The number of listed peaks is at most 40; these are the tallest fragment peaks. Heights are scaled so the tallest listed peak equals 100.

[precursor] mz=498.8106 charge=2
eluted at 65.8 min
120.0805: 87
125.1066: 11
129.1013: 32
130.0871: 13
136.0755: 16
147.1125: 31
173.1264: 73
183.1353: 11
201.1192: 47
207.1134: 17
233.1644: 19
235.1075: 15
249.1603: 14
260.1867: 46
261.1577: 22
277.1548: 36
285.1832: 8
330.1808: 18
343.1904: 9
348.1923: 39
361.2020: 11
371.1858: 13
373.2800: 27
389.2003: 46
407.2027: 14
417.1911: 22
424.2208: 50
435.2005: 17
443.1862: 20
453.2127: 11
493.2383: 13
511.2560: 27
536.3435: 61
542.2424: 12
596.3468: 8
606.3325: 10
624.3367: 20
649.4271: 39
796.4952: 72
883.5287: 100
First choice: LSFLYLLK
Conf.: 99%
Molecular formula: C51H81N9O11
Calculated monoisotopic mass: 995.6056 Da
Bond coverage: 6 of 7
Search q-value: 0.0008
Measured neutral mass: 995.607 Da
Residues the ladder does not order: none
Fragment assignments: y7 (883.53), F immonium (120.08), a2 (173.13), y6 (796.50), y4 (536.34), FLY internal (424.22), y5 (649.43), b3 (348.19), LY internal (277.15), y1-H2O (129.10), y1 (147.11), y3 (373.28), SFLY internal (511.26), FL internal (261.16), b5 (624.34), FL-CO internal (233.16), b3-H2O (330.18), SF-CO internal (207.11), Y immonium (136.08), SF internal (235.11), LY-CO internal (249.16), y1-NH3 (130.09), b5-H2O (606.33), a5 (596.35)

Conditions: Digested with trypsin.